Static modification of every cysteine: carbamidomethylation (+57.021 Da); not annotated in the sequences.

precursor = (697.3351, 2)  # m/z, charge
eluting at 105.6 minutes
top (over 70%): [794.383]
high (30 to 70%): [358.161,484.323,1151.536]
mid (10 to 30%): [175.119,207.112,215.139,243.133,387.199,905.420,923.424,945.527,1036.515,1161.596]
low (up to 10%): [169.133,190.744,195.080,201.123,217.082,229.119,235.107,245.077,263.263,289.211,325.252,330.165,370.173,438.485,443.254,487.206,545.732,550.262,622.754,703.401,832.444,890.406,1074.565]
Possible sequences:
1) IEDIEPFYPDR [0.98]
Elemental formula: C64H92N14O21 | Calculated monoisotopic mass: 1392.6561 Da | Precursor error: -0.4 ppm | Matched intensity: 70% | Bonds covered: 7 of 10 | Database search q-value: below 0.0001 | Source protein: Signal recognition particle protein (ffh, O67615) | Position in protein: 273-283 | Measured neutral mass: 1392.656 Da | Stretches of unproven order: I1-E2, P6-F7, P9-D10
Ion assignments:
m/z 175.119: y1
m/z 387.199: y3
m/z 550.262: y4
m/z 794.383: y6
m/z 923.424: y7
m/z 1036.515: y8
m/z 1151.536: y9
m/z 243.133: b2
m/z 358.161: b3
m/z 370.173: y3-NH3
m/z 905.420: y7-H2O
m/z 215.139: a2
m/z 330.165: a3
m/z 201.123: int. DI-CO
m/z 217.082: int. ED-CO
m/z 229.119: int. DI
m/z 245.077: int. ED
m/z 487.206: int. EDIE

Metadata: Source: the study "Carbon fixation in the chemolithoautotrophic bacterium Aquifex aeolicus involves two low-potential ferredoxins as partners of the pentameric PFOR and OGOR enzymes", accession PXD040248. The biological source of the sample is Aquifex aeolicus. Digestion protease: trypsin. Acquired on Q Exactive with HCD.